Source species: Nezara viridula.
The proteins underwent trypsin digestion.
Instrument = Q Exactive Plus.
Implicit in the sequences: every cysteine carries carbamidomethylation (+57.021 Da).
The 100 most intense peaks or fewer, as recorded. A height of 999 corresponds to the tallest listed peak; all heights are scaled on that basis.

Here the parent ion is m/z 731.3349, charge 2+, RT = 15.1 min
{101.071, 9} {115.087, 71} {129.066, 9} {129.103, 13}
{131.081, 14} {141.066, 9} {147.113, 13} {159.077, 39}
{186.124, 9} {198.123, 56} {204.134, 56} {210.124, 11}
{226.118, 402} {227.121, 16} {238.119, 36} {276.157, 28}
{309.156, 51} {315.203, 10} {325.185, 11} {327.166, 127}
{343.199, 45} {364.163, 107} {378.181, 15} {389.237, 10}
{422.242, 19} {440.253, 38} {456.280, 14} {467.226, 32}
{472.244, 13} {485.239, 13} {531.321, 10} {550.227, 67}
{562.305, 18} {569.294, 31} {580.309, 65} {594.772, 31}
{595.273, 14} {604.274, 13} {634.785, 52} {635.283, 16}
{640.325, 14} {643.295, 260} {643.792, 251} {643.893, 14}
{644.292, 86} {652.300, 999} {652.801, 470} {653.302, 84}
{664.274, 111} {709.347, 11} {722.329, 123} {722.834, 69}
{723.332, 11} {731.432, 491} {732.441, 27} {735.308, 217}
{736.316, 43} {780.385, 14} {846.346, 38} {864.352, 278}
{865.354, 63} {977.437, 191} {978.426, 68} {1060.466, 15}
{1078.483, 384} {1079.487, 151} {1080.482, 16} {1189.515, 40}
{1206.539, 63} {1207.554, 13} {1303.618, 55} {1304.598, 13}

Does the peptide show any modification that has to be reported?
No reportable modification.

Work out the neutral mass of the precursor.
1460.655 Da = 2 × (m/z − 1.00728).

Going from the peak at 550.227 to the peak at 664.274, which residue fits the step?
Observed difference: 114.047. Matching residue: asparagine (N). Residue mass: 114.043.

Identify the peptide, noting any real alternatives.
GTPQTLEANGECGK
Match confidence: 99%

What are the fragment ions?
652.30 (y12 2+), 652.80 (y12 2+ isotope), 226.12 (int(PQ)), 1078.48 (y10), 864.35 (y8), 643.30 (y12-H2O 2+), 643.79 (y12-H2O 2+ isotope), 735.31 (y7), 977.44 (y9), 1079.49 (y10 isotope), 327.17 (int(TPQ)), 722.33 (precursor-H2O 2+), 664.27 (y6), 364.16 (y3), 644.29 (y12-H2O 2+ 2nd isotope), 653.30 (y12 2+ 2nd isotope), 722.83 (precursor-H2O 2+ isotope), 550.23 (y5), 580.31 (b6-H2O), 1206.54 (y11), 865.35 (y8 isotope), 204.13 (y2), 198.12 (int(PQ-CO)), 309.16 (int(TPQ-H2O)), 343.20 (int(QTL)), 736.32 (y7 isotope), 1189.52 (y11-NH3), 159.08 (b2), 440.25 (int(PQTL)), 846.35 (y8-H2O), 238.12 (b3-H2O), 467.23 (b5-H2O), 569.29 (int(PQTLE)), 594.77 (y11-H2O 2+), 1080.48 (y10 2nd isotope), 227.12 (int(PQ) isotope), 1060.47 (y10-H2O), 595.27 (y11-H2O 2+ isotope), 780.39 (b8-H2O), 131.08 (a2), 485.24 (b5), 147.11 (y1), 129.10 (y1-H2O), 472.24 (int(QTLE)), 723.33 (precursor-H2O 2+ 2nd isotope), 709.35 (b7-H2O), 325.19 (int(QTL-H2O)), 101.07 (Imm-Q), 186.12 (y2-H2O), 141.07 (b2-H2O)